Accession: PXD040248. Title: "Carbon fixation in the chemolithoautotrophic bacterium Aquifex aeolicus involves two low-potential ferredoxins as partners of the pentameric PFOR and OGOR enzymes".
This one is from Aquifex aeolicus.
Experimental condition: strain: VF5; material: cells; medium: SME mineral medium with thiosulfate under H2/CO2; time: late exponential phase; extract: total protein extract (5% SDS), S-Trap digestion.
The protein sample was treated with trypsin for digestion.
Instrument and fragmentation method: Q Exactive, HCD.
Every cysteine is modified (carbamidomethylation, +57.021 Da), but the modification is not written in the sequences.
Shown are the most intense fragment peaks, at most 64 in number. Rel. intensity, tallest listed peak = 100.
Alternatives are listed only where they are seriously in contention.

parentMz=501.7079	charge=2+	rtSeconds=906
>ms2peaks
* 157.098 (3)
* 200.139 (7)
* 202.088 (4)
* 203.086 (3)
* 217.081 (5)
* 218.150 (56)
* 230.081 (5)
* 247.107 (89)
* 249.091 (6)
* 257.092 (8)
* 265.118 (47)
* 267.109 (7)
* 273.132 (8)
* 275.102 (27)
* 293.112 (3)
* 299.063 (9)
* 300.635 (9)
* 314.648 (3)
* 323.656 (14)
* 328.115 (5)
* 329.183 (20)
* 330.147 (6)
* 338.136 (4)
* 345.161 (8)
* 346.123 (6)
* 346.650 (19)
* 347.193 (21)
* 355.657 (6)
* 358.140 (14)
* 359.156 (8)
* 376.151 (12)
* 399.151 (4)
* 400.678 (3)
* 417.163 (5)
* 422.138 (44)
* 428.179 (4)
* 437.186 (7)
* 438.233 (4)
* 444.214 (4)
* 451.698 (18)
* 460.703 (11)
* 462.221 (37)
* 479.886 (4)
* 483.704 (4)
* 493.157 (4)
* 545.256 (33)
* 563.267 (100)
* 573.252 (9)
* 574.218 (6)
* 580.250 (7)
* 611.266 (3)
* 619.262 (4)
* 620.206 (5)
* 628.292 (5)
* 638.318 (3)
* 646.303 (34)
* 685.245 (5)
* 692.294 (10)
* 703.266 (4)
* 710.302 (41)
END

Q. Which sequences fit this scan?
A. EYM[+15.9949]TDEAK
Chance of being right: 99%
Close rivals: -

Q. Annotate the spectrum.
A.
  200.139 y2-18
  217.081 int TD
  218.150 y2
  249.091 int M[+15.9949]T
  265.118 a2
  273.132 y5-18^2+
  275.102 b2-18
  293.112 b2
  323.656 y6-64^2+
  328.115 int TDE-18
  329.183 y3-18
  346.123 int TDE
  346.650 y6-18^2+
  347.193 y3
  355.657 y6^2+
  376.151 b3-64
  417.163 int TDEA
  422.138 b3-18
  428.179 y7-18^2+
  437.186 y7^2+
  444.214 y4-18
  462.221 y4
  493.157 int M[+15.9949]TDE
  545.256 y5-18
  563.267 y5
  646.303 y6-64
  692.294 y6-18
  710.302 y6

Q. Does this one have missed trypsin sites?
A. No missed cleavages.